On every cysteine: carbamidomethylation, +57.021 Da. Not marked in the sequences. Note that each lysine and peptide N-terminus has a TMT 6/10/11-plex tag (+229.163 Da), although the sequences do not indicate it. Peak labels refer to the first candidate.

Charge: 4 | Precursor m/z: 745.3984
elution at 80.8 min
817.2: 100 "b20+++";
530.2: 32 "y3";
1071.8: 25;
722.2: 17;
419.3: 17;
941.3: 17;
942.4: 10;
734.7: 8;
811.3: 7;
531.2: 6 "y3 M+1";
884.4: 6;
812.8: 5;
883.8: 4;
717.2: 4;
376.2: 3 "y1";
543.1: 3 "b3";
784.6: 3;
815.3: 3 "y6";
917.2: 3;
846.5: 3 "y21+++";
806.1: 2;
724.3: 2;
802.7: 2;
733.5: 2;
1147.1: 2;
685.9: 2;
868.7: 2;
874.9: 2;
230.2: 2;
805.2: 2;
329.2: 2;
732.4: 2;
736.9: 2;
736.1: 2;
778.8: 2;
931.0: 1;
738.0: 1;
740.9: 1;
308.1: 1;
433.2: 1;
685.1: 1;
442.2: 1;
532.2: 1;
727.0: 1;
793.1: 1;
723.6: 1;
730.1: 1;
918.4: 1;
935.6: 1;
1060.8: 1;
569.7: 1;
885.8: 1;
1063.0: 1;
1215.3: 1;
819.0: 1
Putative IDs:
  VLTPTQVMNRPSSISWDGLDPGK with a sodium ion in place of a proton (+21.982 Da); the site is not settled: 90%
Protein's organism: Mus musculus

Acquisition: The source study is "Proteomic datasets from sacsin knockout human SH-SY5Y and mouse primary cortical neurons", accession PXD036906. Species of origin: Mus musculus. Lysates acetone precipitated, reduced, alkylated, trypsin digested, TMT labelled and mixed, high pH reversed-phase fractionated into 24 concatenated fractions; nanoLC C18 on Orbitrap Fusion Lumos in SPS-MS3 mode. Enzyme: trypsin. Dissociation method: CID. Fragment masses are of low resolution, good to about 0.5 m/z.